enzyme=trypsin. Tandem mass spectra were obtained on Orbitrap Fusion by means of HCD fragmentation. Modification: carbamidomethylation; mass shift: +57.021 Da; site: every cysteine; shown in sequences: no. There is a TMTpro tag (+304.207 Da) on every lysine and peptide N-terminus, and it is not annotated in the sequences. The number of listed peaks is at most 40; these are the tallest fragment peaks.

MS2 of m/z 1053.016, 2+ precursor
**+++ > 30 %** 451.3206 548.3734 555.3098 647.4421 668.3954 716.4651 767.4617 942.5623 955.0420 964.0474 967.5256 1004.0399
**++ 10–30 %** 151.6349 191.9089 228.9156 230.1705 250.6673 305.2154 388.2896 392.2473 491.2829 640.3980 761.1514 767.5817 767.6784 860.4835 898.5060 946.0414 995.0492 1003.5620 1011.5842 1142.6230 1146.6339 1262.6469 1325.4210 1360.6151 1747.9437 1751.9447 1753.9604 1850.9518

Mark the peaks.
y(1) +K at 451.3206; y(3) +PV at 647.4421; b(1) +S at 392.2473; b(2) +Y at 555.3098; b(3) +I at 668.3954; b(4) +V at 767.4617; b(5) +M at 898.5060; y(4)-H3PO4 at 716.4651; y(6)-H3PO4 at 942.5623; b(6)-H3PO4 at 967.5256; b(9)-H3PO4 at 1360.6151; a(3) at 640.3980; precursor-H3PO4 2+ at 1004.0399; intact tag at 305.2154

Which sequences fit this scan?
1. SYIVMS[Phospho]PES[Phospho]PVK (prob. 99%)

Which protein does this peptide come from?
Zinc finger and BTB domain-containing protein 44 (Zbtb44, Q8R0A2), residues 186 to 197.

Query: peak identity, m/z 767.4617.
That's b(4) at m/z 767.4617, in other words the first 4 residues (SYIV), charge 1+.

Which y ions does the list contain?
y1 and y3.

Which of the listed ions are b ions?
b1, b2, b3, b4 and b5.